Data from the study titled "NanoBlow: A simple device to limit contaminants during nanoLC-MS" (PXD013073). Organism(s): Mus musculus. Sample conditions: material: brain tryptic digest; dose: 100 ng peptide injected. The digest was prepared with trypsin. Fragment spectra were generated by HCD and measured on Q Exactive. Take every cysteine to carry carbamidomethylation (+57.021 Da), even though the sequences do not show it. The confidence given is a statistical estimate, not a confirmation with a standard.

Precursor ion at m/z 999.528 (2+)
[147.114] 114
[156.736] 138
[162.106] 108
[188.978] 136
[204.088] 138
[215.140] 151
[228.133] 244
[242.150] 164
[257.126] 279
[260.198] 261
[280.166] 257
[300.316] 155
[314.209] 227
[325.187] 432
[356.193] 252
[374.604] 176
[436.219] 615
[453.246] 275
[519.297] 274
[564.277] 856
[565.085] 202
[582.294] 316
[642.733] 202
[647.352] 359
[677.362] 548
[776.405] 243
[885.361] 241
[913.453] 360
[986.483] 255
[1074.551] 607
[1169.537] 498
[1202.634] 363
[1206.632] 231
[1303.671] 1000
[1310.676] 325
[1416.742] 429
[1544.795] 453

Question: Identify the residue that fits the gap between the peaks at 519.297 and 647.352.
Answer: Between the peaks lies a gap of 128.055, matching glutamine (Q), for which the residue mass is 128.059.

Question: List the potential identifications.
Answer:
* EPVQQLTQAQVEQMQLK (99%)

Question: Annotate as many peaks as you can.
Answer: y1 = 147.114; y2 = 260.198; y4 = 519.297; y5 = 647.352; y6 = 776.405; y9 = 1074.551; y10 = 1202.634; y11 = 1303.671; y12 = 1416.742; y13 = 1544.795; b5 = 582.294; y8-NH3 = 986.483; b4-H2O = 436.219; b5-H2O = 564.277; b6-H2O = 677.362; int. LT = 215.140; int. VQ = 228.133; int. QL = 242.150; int. QQ = 257.126; int. PVQ = 325.187; int. VQQ = 356.193; int. PVQQ = 453.246

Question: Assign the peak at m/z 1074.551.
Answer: The peak at m/z 1074.551 is the ion y9, which here means the last 9 residues (AQVEQMQLK), charge 1+.

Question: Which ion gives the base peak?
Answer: Identity of m/z 1303.671: y11 - the last 11 residues (TQAQVEQMQLK), charge 1+.

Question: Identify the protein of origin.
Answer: Spermidine synthase (Srm, Q64674), residues 261 to 277.